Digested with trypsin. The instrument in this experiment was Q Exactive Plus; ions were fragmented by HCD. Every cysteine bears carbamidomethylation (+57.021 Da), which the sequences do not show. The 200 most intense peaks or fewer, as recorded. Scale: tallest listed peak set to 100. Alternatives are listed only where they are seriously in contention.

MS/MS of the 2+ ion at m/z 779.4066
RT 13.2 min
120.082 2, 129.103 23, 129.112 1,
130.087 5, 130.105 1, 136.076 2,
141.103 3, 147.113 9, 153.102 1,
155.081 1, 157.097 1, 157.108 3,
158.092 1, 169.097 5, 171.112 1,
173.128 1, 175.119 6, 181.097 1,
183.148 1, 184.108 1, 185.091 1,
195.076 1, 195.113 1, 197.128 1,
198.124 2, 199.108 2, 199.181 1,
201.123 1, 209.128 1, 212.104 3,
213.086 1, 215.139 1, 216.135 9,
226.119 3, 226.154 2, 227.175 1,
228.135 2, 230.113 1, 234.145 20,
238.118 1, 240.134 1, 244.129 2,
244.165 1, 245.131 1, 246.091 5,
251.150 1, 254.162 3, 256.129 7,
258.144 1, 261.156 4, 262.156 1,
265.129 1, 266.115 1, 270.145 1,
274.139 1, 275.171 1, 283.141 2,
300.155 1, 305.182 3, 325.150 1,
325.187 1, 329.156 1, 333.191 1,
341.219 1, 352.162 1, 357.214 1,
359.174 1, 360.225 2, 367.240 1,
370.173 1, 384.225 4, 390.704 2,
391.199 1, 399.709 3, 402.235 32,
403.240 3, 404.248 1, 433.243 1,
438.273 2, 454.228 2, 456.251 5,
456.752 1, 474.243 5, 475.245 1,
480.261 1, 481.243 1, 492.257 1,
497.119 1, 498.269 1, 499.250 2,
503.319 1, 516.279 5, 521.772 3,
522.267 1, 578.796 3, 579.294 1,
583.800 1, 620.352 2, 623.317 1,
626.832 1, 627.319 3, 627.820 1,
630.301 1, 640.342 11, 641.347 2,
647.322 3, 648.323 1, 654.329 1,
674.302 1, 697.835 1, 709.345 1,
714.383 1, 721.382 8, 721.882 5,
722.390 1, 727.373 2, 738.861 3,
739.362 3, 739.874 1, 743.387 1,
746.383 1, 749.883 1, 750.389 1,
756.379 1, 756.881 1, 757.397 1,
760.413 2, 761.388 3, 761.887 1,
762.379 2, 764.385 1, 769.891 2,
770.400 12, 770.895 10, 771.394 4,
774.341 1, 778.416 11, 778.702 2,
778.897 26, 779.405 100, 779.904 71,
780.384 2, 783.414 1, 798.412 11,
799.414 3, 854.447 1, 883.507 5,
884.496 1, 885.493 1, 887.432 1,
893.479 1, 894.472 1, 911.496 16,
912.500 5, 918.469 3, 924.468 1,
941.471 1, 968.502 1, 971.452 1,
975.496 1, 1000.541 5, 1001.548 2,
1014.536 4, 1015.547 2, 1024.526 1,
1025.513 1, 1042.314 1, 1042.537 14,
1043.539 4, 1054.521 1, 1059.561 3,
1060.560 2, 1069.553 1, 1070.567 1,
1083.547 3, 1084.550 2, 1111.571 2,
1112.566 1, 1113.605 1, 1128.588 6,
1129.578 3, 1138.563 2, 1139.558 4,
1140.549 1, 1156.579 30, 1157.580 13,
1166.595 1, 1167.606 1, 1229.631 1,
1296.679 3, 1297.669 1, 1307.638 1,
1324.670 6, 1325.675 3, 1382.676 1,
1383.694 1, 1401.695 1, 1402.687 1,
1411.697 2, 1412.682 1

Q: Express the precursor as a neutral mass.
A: With 1.00728 as the proton mass, (m/z − 1.00728) × 2 = 1556.799 Da.

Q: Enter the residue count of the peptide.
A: 15 residues.

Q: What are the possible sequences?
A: RPISADSAIMNPASK (99%)

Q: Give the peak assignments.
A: 147.113 -> y1, 234.145 -> y2, 305.182 -> y3, 402.235 -> y4, 516.279 -> y5, 647.322 -> y6, 918.469 -> y9, 1401.695 -> y14, 254.162 -> b2, 640.342 -> b6, 727.373 -> b7, 798.412 -> b8, 399.709 -> b8 2+, 911.496 -> b9, 456.251 -> b9 2+, 1042.537 -> b10, 521.772 -> b10 2+, 1156.579 -> b11, 578.796 -> b11 2+, 627.319 -> b12 2+, 1324.670 -> b13, 1411.697 -> b14, 129.103 -> y1-H2O, 130.087 -> y1-NH3, 216.135 -> y2-H2O, 384.225 -> y4-H2O, 498.269 -> y5-H2O, 499.250 -> y5-NH3, 1383.694 -> y14-H2O, 623.317 -> b6-NH3, 390.704 -> b8-H2O 2+, 391.199 -> b8-NH3 2+, 893.479 -> b9-H2O, 894.472 -> b9-NH3, 1024.526 -> b10-H2O, 1025.513 -> b10-NH3, 1138.563 -> b11-H2O, 1139.558 -> b11-NH3, 1307.638 -> b13-NH3, 654.329 -> b13-NH3 2+, 697.835 -> b14-NH3 2+, 129.112 -> a1, 883.507 -> a9, 1014.536 -> a10, 1128.588 -> a11, 1296.679 -> a13, 770.400 -> prec-H2O 2+, 779.405 -> prec 2+, 141.103 -> PA-CO internal, 169.097 -> PA internal, 173.128 -> IS-CO internal, 184.108 -> NP-CO internal, 201.123 -> IS internal, 212.104 -> NP internal, 238.118 -> PAS-H2O internal, 245.131 -> IM internal, 246.091 -> MN internal, 256.129 -> PAS internal, 283.141 -> NPA internal, 359.174 -> IMN internal, 370.173 -> NPAS internal, 130.105 -> y1-H2O isotope, 403.240 -> y4 isotope, 456.752 -> b9 2+ isotope, 579.294 -> b11 2+ isotope, 627.820 -> b12 2+ isotope, 641.347 -> b6 isotope, 648.323 -> y6 isotope, 770.895 -> prec-H2O 2+ isotope, 771.394 -> prec-H2O 2+ 2nd isotope, 779.904 -> prec 2+ isotope, 799.414 -> b8 isotope, 912.500 -> b9 isotope, 1015.547 -> a10 isotope, 1043.539 -> b10 isotope, 1157.580 -> b11 isotope, 1325.675 -> b13 isotope, 1402.687 -> y14 isotope

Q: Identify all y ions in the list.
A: y1, y2, y3, y4, y5, y6, y9 and y14.

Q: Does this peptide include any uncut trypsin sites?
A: Missed cleavages: none.